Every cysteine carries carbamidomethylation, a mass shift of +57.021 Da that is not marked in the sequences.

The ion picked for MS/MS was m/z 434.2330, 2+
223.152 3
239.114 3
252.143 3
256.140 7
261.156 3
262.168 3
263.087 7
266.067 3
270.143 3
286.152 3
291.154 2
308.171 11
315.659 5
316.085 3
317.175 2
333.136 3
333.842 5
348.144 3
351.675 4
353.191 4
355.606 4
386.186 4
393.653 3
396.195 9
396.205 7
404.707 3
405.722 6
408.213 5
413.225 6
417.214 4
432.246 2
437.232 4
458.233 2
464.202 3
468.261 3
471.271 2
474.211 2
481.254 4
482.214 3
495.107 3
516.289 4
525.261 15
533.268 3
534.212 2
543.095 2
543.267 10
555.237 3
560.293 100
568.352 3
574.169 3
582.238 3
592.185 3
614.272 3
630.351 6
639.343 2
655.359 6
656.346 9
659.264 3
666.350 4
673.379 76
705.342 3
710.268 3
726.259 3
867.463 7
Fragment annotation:
ion	m/z
y4	560.293
y5	673.379
b3	308.171
y4-NH3	543.267
y5-NH3	656.346
y3-NH3	396.195
prec	867.463
y3	413.225
y6++	405.722
b4-H2O	437.232
int. TH	239.114
Peptide matches:
1. GHIFTHR (95%)
Mods: none
Elemental formula: C39H58N14O9
Error: +0.4 ppm
Explained intensity: 55%
Backbone bonds with an ion: 4 of 6
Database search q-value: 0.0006
Order not fixed by the main ion series: T5-R7

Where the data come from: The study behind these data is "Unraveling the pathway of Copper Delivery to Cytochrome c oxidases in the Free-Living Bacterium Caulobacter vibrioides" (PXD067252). Sample from Caulobacter vibrioides NA1000. Sample details: strain: NA1000; material: whole cells. Proteolysis: trypsin. Instrument = timsTOF Pro.